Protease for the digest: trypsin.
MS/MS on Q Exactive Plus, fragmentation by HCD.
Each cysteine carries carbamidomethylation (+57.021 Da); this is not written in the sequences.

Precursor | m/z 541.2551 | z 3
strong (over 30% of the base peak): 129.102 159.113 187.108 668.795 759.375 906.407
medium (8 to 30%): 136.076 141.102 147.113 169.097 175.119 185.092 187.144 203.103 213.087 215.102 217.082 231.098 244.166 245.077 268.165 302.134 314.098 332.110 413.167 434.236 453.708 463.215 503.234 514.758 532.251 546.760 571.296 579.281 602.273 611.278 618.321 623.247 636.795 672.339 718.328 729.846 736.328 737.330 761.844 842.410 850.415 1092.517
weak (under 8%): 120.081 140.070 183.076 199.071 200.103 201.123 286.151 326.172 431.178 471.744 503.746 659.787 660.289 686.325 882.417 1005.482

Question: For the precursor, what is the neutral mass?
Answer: Result 1620.743 Da; calc: (m/z − 1.00728) × 3.

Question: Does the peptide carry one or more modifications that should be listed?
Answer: Yes. Mods: oxidation on M8.

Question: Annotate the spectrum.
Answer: y1+ at 175.119; y4+ at 434.236; y5+ at 571.296; y5++ at 286.151; y6+ at 672.339; y7+ at 759.375; y8+ at 906.407; y8++ at 453.708; y9+ at 1005.482; y10+ at 1092.517; y10++ at 546.760; y11++ at 611.278; y12++ at 668.795; y13++ at 718.328; y14++ at 761.844; b2+ at 187.108; y8-CH4SO+ at 842.410; y10-CH4SO++ at 514.758; y11-CH4SO++ at 579.281; y11-H2O++ at 602.273; y12-CH4SO++ at 636.795; y12-H2O++ at 659.787; y12-NH3++ at 660.289; y13-CH4SO++ at 686.325; y14-CH4SO++ at 729.846; b2-H2O+ at 169.097; b3-H2O+ at 268.165; a2+ at 159.113; int ES-H2O at 199.071; int VD at 215.102; int ES at 217.082; int DE at 245.077; int SVD at 302.134; int DES-H2O at 314.098; int DES at 332.110; int SVDE at 431.178

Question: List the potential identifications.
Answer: VSVDESVM(+15.99)STHSTAR [99%]

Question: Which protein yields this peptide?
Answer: Protocadherin Fat 1 (FAT1, Q14517), residues 3752 to 3766.